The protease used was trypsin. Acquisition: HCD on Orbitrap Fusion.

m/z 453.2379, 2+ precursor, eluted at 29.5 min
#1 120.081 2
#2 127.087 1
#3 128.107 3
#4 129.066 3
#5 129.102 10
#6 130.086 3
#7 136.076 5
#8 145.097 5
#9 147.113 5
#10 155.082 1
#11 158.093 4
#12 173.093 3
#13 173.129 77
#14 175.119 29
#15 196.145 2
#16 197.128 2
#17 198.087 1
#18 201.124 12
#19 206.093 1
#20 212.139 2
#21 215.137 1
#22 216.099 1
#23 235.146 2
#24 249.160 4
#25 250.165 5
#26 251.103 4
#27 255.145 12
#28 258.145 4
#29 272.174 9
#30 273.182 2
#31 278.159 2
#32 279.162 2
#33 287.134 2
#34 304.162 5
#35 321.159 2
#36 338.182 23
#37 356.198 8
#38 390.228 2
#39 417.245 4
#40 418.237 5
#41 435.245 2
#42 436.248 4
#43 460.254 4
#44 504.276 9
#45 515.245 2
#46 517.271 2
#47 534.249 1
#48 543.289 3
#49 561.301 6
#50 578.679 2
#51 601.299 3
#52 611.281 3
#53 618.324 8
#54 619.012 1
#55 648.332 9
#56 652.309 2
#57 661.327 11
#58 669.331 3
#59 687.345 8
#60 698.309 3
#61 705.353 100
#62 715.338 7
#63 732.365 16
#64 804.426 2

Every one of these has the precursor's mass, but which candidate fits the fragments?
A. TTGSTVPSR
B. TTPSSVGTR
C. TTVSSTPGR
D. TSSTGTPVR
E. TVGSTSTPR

Answer: E
Matched b and y fragment ions: 2 for A, 2 for B, 3 for C, 2 for D and 9 for E.

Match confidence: confident
Fragment matches:
mz,ion
158.093,y1-NH3
173.129,a2
175.119,y1
201.124,b2
255.145,y2-NH3
258.145,b3
272.174,y2
356.198,y3-NH3
460.254,y4
515.245,b6-H2O
543.289,y5-H2O
561.301,y5
648.332,y6
687.345,y7-H2O
705.353,y7
804.426,y8
Probable co-eluting peptide: ATNNSLER (2+, m/z 452.73): b2 173.093, b3 287.134, y2 304.162, y3 417.245, y4 504.276, b6 601.299, y5 618.324, y6 732.365